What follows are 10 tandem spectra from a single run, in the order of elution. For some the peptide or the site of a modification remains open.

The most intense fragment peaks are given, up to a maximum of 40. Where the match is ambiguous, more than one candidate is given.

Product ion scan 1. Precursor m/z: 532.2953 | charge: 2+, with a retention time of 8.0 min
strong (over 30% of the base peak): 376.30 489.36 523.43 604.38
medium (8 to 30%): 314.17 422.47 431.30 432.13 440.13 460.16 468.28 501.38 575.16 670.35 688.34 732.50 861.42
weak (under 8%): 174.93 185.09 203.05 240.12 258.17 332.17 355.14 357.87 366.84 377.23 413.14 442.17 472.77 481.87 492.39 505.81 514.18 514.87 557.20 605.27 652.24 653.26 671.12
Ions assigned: 376.30 -> y1, 489.36 -> y2, 604.38 -> y3, 732.50 -> y4, 366.84 -> y4++, 861.42 -> y5, 431.30 -> y5++, 481.87 -> y6++, 203.05 -> b2, 332.17 -> b3, 460.16 -> b4, 575.16 -> b5, 688.34 -> b6, 422.47 -> y5-H2O++, 185.09 -> b2-H2O, 314.17 -> b3-H2O, 442.17 -> b4-H2O, 557.20 -> b5-H2O, 670.35 -> b6-H2O, 523.43 -> precursor-H2O++, 377.23 -> y1 13C, 605.27 -> y3 13C
Best hit: TTEQDLK(tmt)
Probability correct: 0.99
Molecular formula: C42[13C]4H79N10[15N]O17 | Calculated mass: 1062.5760 Da | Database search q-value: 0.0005 | Order not fixed by the main ion series: none

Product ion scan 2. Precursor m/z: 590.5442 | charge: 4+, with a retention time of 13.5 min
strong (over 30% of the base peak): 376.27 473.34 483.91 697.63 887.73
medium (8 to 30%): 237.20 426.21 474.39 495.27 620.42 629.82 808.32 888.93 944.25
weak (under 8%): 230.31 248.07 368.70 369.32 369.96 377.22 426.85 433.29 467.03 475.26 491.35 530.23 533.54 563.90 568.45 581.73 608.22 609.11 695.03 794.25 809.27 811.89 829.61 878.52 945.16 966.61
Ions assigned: 376.27 -> y1, 473.34 -> y2, 237.20 -> y2++, 620.42 -> y9++, 697.63 -> y11++, 811.89 -> y13++, 495.27 -> b2, 369.32 -> b4++, 426.21 -> b5++, 966.61 -> b6, 483.91 -> b6++, 794.25 -> b12++, 887.73 -> b14++, 944.25 -> b15++, 377.22 -> y1 13C, 474.39 -> y2 13C
Best hit: (tmt)-QHLENDPGSNEDADIPK(tmt) plus a sodium ion in place of a proton (+21.982 Da), site not determined
Probability correct: 0.90
Organism: Mus musculus

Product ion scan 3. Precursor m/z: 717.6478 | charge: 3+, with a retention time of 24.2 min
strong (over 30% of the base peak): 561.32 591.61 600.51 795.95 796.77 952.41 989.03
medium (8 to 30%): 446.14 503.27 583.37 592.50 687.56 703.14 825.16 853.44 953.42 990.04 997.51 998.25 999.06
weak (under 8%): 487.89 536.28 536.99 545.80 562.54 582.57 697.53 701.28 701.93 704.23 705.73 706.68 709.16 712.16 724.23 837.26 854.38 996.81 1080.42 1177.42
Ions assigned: 503.27 -> y4, 487.89 -> y7++, 536.28 -> y8++, 600.51 -> y9++, 795.95 -> y12++, 853.44 -> y13++, 446.14 -> b2, 561.32 -> b3, 724.23 -> b4, 837.26 -> b5, 952.41 -> b6, 1080.42 -> b7, 1177.42 -> b8, 825.16 -> b11++, 989.03 -> b14++, 953.42 -> b6 13C
Best hit: (tmt)-TDDYLDQPC(cam)C(cam)ETINR, carrying a sodium ion in place of a proton (+21.982 Da) at an undetermined site
Probability correct: 0.90
Organism: Mus musculus

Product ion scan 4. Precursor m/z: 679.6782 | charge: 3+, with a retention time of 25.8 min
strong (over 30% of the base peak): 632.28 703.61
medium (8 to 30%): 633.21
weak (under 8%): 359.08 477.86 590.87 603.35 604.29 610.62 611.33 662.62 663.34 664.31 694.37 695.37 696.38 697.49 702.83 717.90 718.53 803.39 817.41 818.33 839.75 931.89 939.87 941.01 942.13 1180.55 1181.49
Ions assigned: 603.35 -> y4, 718.53 -> y5, 1180.55 -> y9, 590.87 -> y9++, 703.61 -> y11++, 632.28 -> b4, 610.62 -> b9++, 717.90 -> b11++, 633.21 -> b4 13C
Best hit: (tmt)-EASDPQPEDVDGGLK(tmt) and a sodium ion in place of a proton (+21.982 Da), position not fixed by the fragments
Probability correct: 0.90
Organism: Mus musculus

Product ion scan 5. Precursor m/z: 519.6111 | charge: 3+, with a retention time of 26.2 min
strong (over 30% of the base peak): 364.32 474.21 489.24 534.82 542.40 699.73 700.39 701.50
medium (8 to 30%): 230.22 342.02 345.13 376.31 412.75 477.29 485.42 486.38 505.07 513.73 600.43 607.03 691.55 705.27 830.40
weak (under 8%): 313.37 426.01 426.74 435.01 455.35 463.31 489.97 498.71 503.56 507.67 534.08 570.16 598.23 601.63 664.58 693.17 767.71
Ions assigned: 376.31 -> y1, 489.24 -> y2, 364.32 -> y4++, 542.40 -> y7++, 607.03 -> y8++, 345.13 -> b1, 474.21 -> b2, 701.50 -> b4, 830.40 -> b5, 534.82 -> b7++, 513.73 -> precursor-H2O+++
Best hit: (tmt)-DEINETDLK(tmt) with a sodium ion in place of a proton (+21.982 Da); the site is not settled
Probability correct: 0.90
Organism: Mus musculus

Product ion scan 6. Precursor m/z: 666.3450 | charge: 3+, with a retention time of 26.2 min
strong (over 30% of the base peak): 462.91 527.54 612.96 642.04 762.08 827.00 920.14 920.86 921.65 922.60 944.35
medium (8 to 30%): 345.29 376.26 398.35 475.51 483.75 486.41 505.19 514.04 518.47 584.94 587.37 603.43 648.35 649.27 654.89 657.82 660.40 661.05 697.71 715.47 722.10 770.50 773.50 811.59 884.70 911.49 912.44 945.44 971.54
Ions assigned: 376.26 -> y1, 475.51 -> y2, 603.43 -> y3, 773.50 -> y5, 462.91 -> y6++, 527.54 -> y7++, 584.94 -> y8++, 642.04 -> y9++, 770.50 -> y11++, 827.00 -> y12++, 345.29 -> b1, 715.47 -> b4, 944.35 -> b6, 612.96 -> b8++, 648.35 -> b9++, 762.08 -> b11++, 811.59 -> b12++, 518.47 -> y7-H2O++, 660.40 -> precursor-H2O+++, 945.44 -> b6 13C
Best hit: (tmt)-DIQENDEEAVQVK(tmt) and a sodium ion in place of a proton (+21.982 Da), position not fixed by the fragments
Probability correct: 0.90

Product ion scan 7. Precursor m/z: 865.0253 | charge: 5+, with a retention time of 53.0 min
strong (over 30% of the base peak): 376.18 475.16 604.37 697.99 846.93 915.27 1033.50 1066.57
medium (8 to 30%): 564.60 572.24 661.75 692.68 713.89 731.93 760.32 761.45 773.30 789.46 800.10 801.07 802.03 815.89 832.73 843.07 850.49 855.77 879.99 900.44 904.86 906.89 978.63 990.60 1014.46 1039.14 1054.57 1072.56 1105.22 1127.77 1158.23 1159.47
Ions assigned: 376.18 -> y1, 475.16 -> y2, 604.37 -> y3, 760.32 -> y5, 990.60 -> y7, 731.93 -> y11++, 1033.50 -> y16++, 900.44 -> b7, 1014.46 -> b8, 1054.57 -> b18-H2O++, 1127.77 -> b19++ or b9
Best hit: (tmt)-VQGEAVSNIQENTQTPTVQEESEEEEVDETGVEVK(tmt) selected as M+2
Probability correct: 0.85
Molecular formula: C174[13C]8H294N44[15N]2O74 | Calculated mass: 4318.0866 Da | Order not fixed by the main ion series: V1-S7, I9-Q19, E20-E24, E25-D28, E29-T30, G31-V32

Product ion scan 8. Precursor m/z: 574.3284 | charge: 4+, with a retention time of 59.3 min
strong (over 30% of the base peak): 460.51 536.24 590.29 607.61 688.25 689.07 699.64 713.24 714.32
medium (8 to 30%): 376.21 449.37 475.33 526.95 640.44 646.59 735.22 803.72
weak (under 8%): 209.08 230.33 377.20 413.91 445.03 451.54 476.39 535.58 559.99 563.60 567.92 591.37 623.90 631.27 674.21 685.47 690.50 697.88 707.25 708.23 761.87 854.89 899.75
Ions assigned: 376.21 -> y1, 475.33 -> y2, 590.29 -> y3, 413.91 -> y5++, 449.37 -> y6++, 646.59 -> y9++, 623.90 -> b6++, 699.64 -> b7++, 735.22 -> b8++, 803.72 -> b9++, 536.24 -> b9+++, 607.61 -> b11+++, 640.44 -> b12+++, 377.20 -> y1 13C, 476.39 -> y2 13C, 591.37 -> y3 13C
Best hit: (tmt)-K(tmt)WQTMIEAHVDVK(tmt) and a sodium ion in place of a proton (+21.982 Da), position not fixed by the fragments
Probability correct: 0.90

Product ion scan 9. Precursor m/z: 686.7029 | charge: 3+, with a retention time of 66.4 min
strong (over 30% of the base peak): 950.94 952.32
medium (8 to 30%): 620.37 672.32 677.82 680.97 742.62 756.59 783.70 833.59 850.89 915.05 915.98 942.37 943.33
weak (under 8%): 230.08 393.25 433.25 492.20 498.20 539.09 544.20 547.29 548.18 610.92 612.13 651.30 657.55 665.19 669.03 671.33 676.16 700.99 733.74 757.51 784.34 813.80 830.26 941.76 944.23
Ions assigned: 433.25 -> y2, 547.29 -> y3, 539.09 -> y7++, 620.37 -> y8++, 783.70 -> y11++, 833.59 -> y12++, 393.25 -> b1, 492.20 -> b2, 756.59 -> b10++, 672.32 -> b9-H2O++ or b9-NH3++
Best hit: (tmt)-YVTLIYTNYENGK(tmt) plus a sodium ion in place of a proton (+21.982 Da), site not determined
Probability correct: 0.90
Organism: Mus musculus

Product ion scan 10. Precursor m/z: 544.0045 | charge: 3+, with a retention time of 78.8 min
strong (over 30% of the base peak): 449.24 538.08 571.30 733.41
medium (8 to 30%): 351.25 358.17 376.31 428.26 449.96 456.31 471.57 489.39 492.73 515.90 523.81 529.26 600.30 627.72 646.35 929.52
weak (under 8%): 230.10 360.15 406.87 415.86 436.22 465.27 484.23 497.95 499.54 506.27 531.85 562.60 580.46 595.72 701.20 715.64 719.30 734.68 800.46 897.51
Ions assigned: 376.31 -> y1, 489.39 -> y2, 600.30 -> y3, 351.25 -> y4++, 800.46 -> y5, 897.51 -> y6, 449.24 -> y6++, 492.73 -> y7++, 428.26 -> b2, 646.35 -> b4, 733.41 -> b5, 415.86 -> b6++, 929.52 -> b7, 465.27 -> b7++, 515.90 -> b8++, 571.30 -> b9++, 627.72 -> b10++, 406.87 -> b6-H2O++, 456.31 -> b7-H2O++, 358.17 -> b5-H2O++ or y1-H2O, 538.08 -> precursor-H2O+++
Best hit: (tmt)-VVAFSPVTE(-h2o)LK(tmt)
Probability correct: 0.80
Also possible: (tmt)-VVAFSPVT(-h2o)ELK(tmt) (prob. 0.05)
Organism: Mus musculus

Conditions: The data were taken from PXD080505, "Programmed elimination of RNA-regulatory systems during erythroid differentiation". Species in the dataset: Homo sapiens and Mus musculus. The study asks how the CTLH (GID) ubiquitin ligase complex, directed by YPEL5, eliminates RNA-regulatory proteins during late erythropoiesis. These runs are the 12 basic reversed-phase fractions of one TMT-multiplexed proteomics experiment on sorted blood reticulocytes, apparently comparing mice deficient in UBE2H or MAEA (CTLH pathway components) with controls. Sorted reticulocytes lysed in urea, reduced/alkylated, chloroform-methanol precipitated, Trypsin/LysC digested, TMT labeled, pooled, basic pH reversed-phase fractionated (12 fractions), nanoLC on Accucore C18, Orbitrap Lumos/Ascend with FAIMS in SPS-MS3 mode. Conditions of this sample: material: sorted blood reticulocytes; method: TMT multiplexed, SPS-MS3 with FAIMS; fraction: BPRP fraction 04. Enzyme: trypsin. Acquired with CID fragmentation. The fragment scans are low resolution (about ±0.5 m/z).